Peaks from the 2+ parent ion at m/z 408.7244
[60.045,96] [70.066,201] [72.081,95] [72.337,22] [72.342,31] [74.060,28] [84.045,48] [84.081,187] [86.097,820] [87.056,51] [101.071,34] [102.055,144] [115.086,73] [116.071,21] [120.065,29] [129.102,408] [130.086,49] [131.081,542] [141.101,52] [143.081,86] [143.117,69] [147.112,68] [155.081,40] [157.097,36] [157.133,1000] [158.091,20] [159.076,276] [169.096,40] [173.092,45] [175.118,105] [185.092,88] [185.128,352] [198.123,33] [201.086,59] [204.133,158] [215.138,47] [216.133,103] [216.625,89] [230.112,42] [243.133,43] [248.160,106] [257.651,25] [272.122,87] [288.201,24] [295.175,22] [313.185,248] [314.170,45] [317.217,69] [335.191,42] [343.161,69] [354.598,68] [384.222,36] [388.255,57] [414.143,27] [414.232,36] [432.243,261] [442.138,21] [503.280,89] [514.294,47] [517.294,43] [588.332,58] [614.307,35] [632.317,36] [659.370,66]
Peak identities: 60.05 imm(S), 70.07 imm(P), 74.06 imm(T), 84.05 imm(E-18), 84.08 imm(K-17), 86.10 imm(L/I), 102.06 y1-18, 120.07 y1, 141.10 internal AP-28, 157.10 internal PS-28, 157.13 a2, 169.10 internal AP, 173.09 internal EA-28, 185.09 internal PS, 185.13 b2, 198.12 internal SK-18, 201.09 internal EA, 215.14 internal LE-28, 216.13 internal SK, 216.63 y4^2, 243.13 internal LE, 248.16 y2, 295.18 internal PSK-18, 313.19 internal PSK, 314.17 b3, 335.19 y3, 384.22 internal APSK, 414.23 y4-18, 432.24 y4, 503.28 y5, 614.31 y6-18, 632.32 y6
Proposed peptides:
- ALEAPSKT (almost certain, 99%)
PTMs: none
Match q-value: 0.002
Species: Nitrospira moscoviensis
Residues whose order the peaks leave open: A1-L2

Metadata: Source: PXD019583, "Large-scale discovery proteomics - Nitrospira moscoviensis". Source species: Nitrospira moscoviensis. Sample details: run type: fraction series; strain: M-1; genome: NZ_CP011801.1; material: cells; medium: NOB mineral salts medium with nitrite; setting: membrane bioreactor, steady state; extract: soluble protein fraction, high pH reversed-phase fractionated; fraction: high pH fraction 1. Proteolysis was carried out with trypsin. Instrument for these spectra: Q Exactive.